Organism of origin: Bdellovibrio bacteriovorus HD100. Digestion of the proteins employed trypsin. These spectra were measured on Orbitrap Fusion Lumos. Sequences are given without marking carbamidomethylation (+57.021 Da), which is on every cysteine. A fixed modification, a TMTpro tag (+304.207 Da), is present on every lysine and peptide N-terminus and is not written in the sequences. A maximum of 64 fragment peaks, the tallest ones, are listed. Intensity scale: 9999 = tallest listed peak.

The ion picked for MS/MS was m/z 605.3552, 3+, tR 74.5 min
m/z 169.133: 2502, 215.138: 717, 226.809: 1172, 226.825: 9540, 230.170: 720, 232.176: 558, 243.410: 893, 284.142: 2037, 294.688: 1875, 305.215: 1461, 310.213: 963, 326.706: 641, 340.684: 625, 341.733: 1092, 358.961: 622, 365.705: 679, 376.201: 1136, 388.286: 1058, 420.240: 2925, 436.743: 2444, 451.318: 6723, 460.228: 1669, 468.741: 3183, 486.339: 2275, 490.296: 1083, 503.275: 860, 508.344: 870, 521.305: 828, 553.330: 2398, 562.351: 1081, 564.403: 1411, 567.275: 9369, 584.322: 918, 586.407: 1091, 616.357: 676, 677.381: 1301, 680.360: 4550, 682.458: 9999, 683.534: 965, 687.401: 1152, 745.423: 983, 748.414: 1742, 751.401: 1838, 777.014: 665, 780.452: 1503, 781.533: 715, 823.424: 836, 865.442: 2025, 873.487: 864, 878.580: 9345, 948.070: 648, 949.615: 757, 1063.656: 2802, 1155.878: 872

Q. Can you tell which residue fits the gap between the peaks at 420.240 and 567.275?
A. A difference of 147.035 is observed; it matches methionine (M) with oxidation, residue mass 147.035.

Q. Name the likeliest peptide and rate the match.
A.
* DM(ox)IANAPVPVIVVR, 0.99

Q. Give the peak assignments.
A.
m/z 305.215: tag ion
m/z 310.213: internal PVI
m/z 341.733: y6^2
m/z 420.240: b1
m/z 486.339: y4
m/z 503.275: b2-CH4SO
m/z 508.344: internal PVIVV
m/z 567.275: b2
m/z 616.357: b3-CH4SO
m/z 680.360: b3
m/z 682.458: y6
m/z 687.401: b4-CH4SO
m/z 751.401: b4
m/z 781.533: y7
m/z 865.442: b5
m/z 878.580: y8
m/z 949.615: y9
m/z 1063.656: y10

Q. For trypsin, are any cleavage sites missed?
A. No, none.

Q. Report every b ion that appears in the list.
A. b1, b2, b3, b4 and b5.

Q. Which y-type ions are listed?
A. y4, y6, y7, y8, y9 and y10.

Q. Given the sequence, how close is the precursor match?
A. By calculation the m/z is 605.3558, which means an error of -1.0 ppm.